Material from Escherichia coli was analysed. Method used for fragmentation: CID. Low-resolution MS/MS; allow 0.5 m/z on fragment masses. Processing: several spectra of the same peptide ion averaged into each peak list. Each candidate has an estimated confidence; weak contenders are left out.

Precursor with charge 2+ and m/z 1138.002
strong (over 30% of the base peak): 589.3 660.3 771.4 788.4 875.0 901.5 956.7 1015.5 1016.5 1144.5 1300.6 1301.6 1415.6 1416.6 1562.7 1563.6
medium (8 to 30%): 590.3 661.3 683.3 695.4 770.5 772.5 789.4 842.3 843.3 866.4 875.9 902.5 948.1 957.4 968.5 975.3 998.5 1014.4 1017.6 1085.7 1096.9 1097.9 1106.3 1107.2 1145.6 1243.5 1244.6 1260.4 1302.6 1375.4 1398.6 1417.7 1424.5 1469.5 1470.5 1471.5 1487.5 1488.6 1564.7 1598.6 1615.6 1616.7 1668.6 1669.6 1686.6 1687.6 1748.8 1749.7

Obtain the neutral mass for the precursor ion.
A neutral mass of 2273.989 Da follows from (m/z − 1.00728) × 2.

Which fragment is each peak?
y5 (589.3), y6 (660.3), y7 (788.4), y8 (901.5), y9 (1015.5), y10 (1144.5), y11 (1243.5), y12 (1300.6), y13 (1415.6), y14 (1562.7), y15 (1748.8), y15++ (875.0), y16++ (956.7), b7 (975.3), b10 (1260.4), b12 (1487.5), b13 (1615.6), b14 (1686.6), y7-NH3 (771.4), y9-NH3 (998.5), y13-NH3 (1398.6), b6-H2O (842.3), b7-H2O (957.4), b8-H2O (1014.4), b12-H2O (1469.5), b12-NH3 (1470.5), b13-NH3 (1598.6), b14-H2O (1668.6), y5 13C (590.3), y6 13C (661.3), y7-NH3 13C (772.5), y7 13C (789.4), y8 13C (902.5), y9 13C (1016.5), y10 13C (1145.6), y11 13C (1244.6), y12 13C (1301.6), y13 13C (1416.6), b12-NH3 13C (1471.5), b12 13C (1488.6), y14 13C (1563.6), b13 13C (1616.7), b14-H2O 13C (1669.6), b14 13C (1687.6), y15 13C (1749.7)

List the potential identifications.
EYAYWM(ox)DGVENLQAGQQEK
Probability: 99%

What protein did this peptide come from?
Periplasmic trehalase (treA, P13482), residues 237 to 255.

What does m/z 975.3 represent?
It is b7 at m/z 975.3: the first 7 residues (EYAYWMD), charge 1+.